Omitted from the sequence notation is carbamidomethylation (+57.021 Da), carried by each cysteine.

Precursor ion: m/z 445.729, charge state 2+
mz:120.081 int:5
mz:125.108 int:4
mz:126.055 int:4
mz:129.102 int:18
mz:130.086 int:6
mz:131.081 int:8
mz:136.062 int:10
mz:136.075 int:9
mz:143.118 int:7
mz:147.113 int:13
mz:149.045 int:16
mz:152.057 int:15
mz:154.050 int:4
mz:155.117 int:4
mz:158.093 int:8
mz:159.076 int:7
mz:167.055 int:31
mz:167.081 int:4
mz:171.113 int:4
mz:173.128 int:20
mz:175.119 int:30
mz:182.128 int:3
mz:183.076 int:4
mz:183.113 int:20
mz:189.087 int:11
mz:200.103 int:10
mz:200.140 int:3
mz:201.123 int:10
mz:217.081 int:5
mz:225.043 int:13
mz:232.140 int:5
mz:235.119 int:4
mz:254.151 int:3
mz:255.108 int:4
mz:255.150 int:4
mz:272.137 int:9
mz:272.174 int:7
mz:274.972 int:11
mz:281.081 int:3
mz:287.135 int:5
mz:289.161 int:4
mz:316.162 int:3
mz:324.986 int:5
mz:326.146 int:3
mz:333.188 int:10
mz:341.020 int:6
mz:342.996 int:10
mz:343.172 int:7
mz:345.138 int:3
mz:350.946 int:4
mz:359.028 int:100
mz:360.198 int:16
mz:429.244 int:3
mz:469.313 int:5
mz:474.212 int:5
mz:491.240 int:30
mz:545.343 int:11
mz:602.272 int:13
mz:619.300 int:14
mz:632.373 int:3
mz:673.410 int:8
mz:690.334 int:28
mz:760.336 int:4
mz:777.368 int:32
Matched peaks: {"y1": 175.119, "y2": 289.161, "y3": 360.198, "y4": 491.240, "y5": 619.300, "y6": 690.334, "y7": 777.368, "b2": 201.123, "y1-NH3": 158.093, "y2-NH3": 272.137, "y3-NH3": 343.172, "y4-NH3": 474.212, "y5-NH3": 602.272, "y7-NH3": 760.336, "b2-H2O": 183.113, "b3-H2O": 254.151, "a2": 173.128, "SAQ internal": 287.135}
Ranked matches:
  LSAQMANR (confident, 99%)
PTMs: none
Molecular formula: C35H63N13O12S
Theoretical neutral mass: 889.4440 Da
Cleavages seen: 7 of 7
Source protein: Catabolite activator protein (crp, B4EZ60)
Species: Proteus mirabilis
Order taken from the database: none

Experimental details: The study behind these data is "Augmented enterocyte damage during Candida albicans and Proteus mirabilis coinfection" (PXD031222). Species listed for the study: Candida albicans and Proteus mirabilis HI4320. Experimental condition: strain: HI4320; medium: KBM cell culture medium; treatment: none (unconditioned medium); time: 5 h. Enzyme used for proteolysis: trypsin. Spectra from Q Exactive HF.